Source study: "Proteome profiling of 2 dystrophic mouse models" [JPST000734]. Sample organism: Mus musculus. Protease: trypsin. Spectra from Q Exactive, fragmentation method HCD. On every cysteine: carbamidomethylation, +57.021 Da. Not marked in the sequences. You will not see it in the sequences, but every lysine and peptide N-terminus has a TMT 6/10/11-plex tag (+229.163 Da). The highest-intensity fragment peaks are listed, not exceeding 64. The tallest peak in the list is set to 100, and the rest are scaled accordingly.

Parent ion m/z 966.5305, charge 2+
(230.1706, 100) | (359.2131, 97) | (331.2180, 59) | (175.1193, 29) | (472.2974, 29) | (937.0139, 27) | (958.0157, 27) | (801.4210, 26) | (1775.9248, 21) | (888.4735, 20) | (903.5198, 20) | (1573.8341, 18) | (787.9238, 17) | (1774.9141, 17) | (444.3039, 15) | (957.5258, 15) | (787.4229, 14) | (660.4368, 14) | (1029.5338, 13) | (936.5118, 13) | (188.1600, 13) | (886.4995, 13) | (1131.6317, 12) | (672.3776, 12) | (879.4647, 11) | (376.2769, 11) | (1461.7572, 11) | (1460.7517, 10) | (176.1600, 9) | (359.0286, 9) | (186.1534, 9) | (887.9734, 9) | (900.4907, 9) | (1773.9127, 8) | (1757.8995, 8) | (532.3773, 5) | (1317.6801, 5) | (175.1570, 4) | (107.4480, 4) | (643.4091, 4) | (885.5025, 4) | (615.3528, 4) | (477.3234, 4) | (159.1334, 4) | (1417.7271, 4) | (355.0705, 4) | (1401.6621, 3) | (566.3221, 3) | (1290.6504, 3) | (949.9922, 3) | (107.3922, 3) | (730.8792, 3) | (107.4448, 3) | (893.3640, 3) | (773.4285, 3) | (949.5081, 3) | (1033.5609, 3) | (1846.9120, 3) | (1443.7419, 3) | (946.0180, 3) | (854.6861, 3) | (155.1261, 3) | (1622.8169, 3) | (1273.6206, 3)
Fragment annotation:
175.1193	y1
230.1706	intact tag
331.2180	a1
359.2131	b1
444.3039	a2
472.2974	b2
532.3773	y2
566.3221	y7++
615.3528	b3
643.4091	y3-NH3
660.4368	y3
672.3776	b4
730.8792	y10++
773.4285	a5
787.4229	y11++
787.9238	y11++ iso1
801.4210	b5
879.4647	b11++
885.5025	y5-H2O
886.4995	y5-NH3
900.4907	b6
903.5198	y5
957.5258	precursor-H2O++
958.0157	precursor-NH3++
1029.5338	b7
1131.6317	y7
1317.6801	y9
1443.7419	y10-NH3
1460.7517	y10
1461.7572	y10 iso1
1573.8341	y11
Match: ELE[+14.0157]GEVENEQKR (0.90)
Modified residues: methylation on E3
Chemical formula: C76[13C]8H140N20[15N]2O29
Theoretical neutral mass: 1931.0366 Da
Error: +5.1 ppm
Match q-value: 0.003
Measured neutral mass: 1931.046 Da